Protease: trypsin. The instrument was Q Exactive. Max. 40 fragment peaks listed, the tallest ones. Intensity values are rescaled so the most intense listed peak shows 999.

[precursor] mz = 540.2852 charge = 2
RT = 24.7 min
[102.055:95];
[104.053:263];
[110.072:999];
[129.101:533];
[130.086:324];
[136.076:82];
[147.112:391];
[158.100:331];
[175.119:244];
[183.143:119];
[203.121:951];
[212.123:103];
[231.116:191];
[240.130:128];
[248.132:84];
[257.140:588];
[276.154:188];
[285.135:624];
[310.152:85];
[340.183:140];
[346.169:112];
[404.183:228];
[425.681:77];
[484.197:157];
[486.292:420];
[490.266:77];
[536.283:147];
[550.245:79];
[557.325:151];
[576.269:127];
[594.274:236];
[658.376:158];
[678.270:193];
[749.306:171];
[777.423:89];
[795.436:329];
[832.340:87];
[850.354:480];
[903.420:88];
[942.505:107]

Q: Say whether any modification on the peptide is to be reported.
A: No modifications to list.

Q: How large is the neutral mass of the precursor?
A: 1078.556 Da, where the mass equals 2 times (m/z − 1.00728).

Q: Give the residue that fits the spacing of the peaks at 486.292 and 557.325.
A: Taking the difference yields 71.033, in agreement with alanine (A), residue mass 71.037.

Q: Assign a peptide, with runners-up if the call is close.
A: HFHTAPLEK, probability 0.99

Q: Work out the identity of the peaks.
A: imm H at 110.072, b2 at 285.135, a2 at 257.140, y1-H2O at 129.101, y4 at 486.292, y1 at 147.112, y7 at 795.436, y1-NH3 at 130.086, b5 at 594.274, b3-H2O at 404.183, y2 at 276.154, y6 at 658.376, y5 at 557.325, b5-H2O at 576.269, b6++ at 346.169, y8 at 942.505, imm E at 102.055, y7-H2O at 777.423, HTA internal at 310.152

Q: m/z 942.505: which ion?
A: That peak, m/z 942.505, is y8: the last 8 residues (FHTAPLEK), charge 1+.

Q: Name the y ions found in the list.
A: y1, y2, y4, y5, y6, y7 and y8.

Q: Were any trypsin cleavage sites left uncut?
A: Missed sites: 0.

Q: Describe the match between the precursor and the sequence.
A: The calculated m/z is 540.2853, so the error is -0.1 ppm.